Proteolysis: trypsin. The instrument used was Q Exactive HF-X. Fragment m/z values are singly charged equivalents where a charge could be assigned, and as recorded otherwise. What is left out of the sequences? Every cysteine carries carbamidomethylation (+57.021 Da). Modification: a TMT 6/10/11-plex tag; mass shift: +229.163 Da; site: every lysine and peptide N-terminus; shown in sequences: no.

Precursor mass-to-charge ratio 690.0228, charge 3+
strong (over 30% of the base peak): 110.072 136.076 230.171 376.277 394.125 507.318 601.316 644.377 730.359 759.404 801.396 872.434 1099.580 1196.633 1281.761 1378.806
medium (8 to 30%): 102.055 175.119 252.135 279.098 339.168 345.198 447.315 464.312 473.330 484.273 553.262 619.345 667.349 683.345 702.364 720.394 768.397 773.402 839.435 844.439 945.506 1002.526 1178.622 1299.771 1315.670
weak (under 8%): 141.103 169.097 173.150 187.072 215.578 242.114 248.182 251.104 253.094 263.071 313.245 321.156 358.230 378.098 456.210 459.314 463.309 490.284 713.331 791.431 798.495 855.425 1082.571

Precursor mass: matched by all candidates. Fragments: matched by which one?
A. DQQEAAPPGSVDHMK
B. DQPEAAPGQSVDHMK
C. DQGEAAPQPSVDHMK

Option A. The b and y ion matches total 13 for A, 6 for B and 8 for C.

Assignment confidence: confident
Peak assignments:
immonium E 102.055
immonium H 110.072
int. AP-28 141.103
int. AP 169.097
whole tag 230.171
int. PGS 242.114
int. PPG 252.135
int. DH 253.094
int. PPGS 339.168
b1 345.198
y1 376.277
int. PGSVD 456.210
y2 507.318
int. PPGSVD 553.262
b3 601.316
y3 644.377
a4 702.364
b4-17 713.331
b4 730.359
y4 759.404
a5 773.402
b5 801.396
a6 844.439
b6 872.434
y6 945.506
y7 1002.526
y8 1099.580
y9-18 1178.622
y9 1196.633